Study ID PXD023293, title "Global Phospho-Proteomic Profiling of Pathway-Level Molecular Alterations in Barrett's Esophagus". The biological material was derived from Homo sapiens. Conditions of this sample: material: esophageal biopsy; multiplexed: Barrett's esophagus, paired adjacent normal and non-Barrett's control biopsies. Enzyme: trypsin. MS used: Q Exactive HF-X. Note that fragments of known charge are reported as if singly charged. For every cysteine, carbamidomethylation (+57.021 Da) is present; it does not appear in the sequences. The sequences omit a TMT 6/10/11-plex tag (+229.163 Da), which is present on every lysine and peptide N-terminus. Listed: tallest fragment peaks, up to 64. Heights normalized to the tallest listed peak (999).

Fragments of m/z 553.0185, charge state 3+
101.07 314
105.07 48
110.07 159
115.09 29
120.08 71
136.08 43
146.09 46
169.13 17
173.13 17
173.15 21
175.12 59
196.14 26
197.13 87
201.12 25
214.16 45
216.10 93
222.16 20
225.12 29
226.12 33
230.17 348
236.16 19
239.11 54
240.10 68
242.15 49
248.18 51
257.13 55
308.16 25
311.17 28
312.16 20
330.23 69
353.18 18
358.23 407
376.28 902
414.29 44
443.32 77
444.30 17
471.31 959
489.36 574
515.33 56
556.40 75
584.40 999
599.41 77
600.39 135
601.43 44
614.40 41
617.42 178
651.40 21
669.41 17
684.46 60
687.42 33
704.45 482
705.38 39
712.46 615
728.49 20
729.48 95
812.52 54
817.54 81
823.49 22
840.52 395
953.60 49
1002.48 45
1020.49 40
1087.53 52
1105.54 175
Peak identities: 376.28 (y1 +K) | 489.36 (y2 +I) | 617.42 (y3 +Q) | 704.45 (y4 +S) | 817.54 (y5 +L) | 358.23 (b1 +Q) | 471.31 (b2 +L) | 584.40 (b3 +L) | 712.46 (b4 +Q) | 840.52 (b5 +Q) | 953.60 (b6 +L) | 599.41 (y3-18) | 600.39 (y3-17) | 687.42 (y4-17) | 823.49 (b5-17) | 330.23 (a1) | 443.32 (a2) | 556.40 (a3) | 684.46 (a4) | 812.52 (a5) | 173.13 (int(LS-28)) | 201.12 (int(LS)) | 214.16 (int(LQ-28)) | 216.10 (int(SQ)) | 242.15 (int(LQ)) | 257.13 (int(QQ)) | 101.07 (Imm-Q) | 230.17 (cleaved tag)
Top hit: QLLQQLSQIK
Chance of being right: 99%
Mods: only the fixed ones | Formula: C69[13C]8H135N17[15N]2O20 | Calculated mass: 1656.0340 Da | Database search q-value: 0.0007 | Protein: Collagen alpha-5(VI) chain (COL6A5, A8TX70) | Protein positions: 1824-1833 | Taxon: Homo sapiens